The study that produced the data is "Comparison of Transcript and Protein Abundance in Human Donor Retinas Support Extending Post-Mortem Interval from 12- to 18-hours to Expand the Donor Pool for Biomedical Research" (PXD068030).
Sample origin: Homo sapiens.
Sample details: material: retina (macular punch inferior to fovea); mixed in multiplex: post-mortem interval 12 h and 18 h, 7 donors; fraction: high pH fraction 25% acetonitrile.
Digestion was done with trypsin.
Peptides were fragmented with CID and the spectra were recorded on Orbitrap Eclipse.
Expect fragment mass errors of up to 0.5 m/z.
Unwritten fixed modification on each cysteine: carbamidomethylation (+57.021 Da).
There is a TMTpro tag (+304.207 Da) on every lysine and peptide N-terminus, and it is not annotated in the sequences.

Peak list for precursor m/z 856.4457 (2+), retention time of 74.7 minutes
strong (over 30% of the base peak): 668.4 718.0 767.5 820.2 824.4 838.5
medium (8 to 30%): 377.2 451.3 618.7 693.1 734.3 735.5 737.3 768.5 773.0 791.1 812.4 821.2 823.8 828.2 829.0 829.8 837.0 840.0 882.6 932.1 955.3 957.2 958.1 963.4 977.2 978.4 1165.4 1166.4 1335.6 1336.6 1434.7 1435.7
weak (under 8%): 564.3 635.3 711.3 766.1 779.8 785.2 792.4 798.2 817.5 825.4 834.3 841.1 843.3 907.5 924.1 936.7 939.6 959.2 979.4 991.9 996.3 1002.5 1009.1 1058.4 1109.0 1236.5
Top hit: CVAVGPGGYAVVVC
Reliability: 99%
Formula: C69[13C]7H123N17[15N]2O21S2
Error: +0.6 ppm
Matched intensity: 35%
Species: Homo sapiens
Peak annotations: {"y7": 767.5, "y8": 824.4, "b4": 734.3, "b11": 1335.6, "b12": 1434.7, "y10": 978.4, "b5": 791.1, "b9": 1165.4, "b12 iso1": 1435.7, "b9 iso1": 1166.4, "y7 iso1": 768.5, "b11 iso1": 1336.6, "b4 iso1": 735.5, "y3": 377.2, "y10 iso1": 979.4, "b3": 635.3, "b2": 564.3, "b8": 1002.5, "b10": 1236.5, "y8 iso1": 825.4}